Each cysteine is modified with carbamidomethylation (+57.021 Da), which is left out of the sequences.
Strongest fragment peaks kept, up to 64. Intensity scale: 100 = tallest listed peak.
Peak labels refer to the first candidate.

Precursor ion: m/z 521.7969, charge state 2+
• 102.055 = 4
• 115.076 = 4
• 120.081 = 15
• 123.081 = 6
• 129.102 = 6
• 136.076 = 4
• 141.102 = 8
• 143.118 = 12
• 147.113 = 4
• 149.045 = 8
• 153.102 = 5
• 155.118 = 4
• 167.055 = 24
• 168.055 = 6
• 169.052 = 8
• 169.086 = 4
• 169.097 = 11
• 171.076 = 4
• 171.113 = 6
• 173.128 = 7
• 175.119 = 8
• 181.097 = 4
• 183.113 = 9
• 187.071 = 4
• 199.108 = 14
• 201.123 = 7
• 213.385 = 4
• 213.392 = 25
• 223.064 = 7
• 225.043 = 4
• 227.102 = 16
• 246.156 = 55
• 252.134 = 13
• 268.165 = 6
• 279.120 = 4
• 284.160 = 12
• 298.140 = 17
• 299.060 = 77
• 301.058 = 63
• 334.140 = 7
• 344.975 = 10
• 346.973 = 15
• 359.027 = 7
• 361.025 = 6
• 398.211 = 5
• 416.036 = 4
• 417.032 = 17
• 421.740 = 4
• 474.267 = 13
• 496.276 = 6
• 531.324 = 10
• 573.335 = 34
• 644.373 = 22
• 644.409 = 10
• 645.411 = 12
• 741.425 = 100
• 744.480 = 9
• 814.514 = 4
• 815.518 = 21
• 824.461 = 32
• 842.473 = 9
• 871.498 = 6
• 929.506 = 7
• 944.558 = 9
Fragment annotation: 175.12 y1 +R | 246.16 y2 +A | 474.27 y4 +IN[Deamidated] | 573.34 y5 +V | 644.37 y6 +A | 741.43 y7 +P | 842.47 y8 +T | 421.74 y8^2 | 929.51 y9 +S | 201.12 b2 +LS | 824.46 y8-H2O | 183.11 b2-H2O | 284.16 b3-H2O | 173.13 a2 | 268.17 PAV internal | 496.28 PAVIN[Deamidated] internal
First choice: LSTPAVIN[Deamidated]AR - near certain
Theoretical neutral mass: 1041.5819 Da
Mass error: -2.5 ppm
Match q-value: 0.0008
Observed mass: 1041.579 Da
Residues the ladder does not order: I7-N8

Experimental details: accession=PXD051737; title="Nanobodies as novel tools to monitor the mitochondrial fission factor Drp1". The sample derives from Homo sapiens. The sample: strain: U2OS; material: cell lysate pull-down (bound fraction); extract: nanotrap immunoprecipitation. Proteins were digested with trypsin. Analysis was carried out on Q Exactive HF. Charge deconvolution was applied to those fragments whose charge was readable.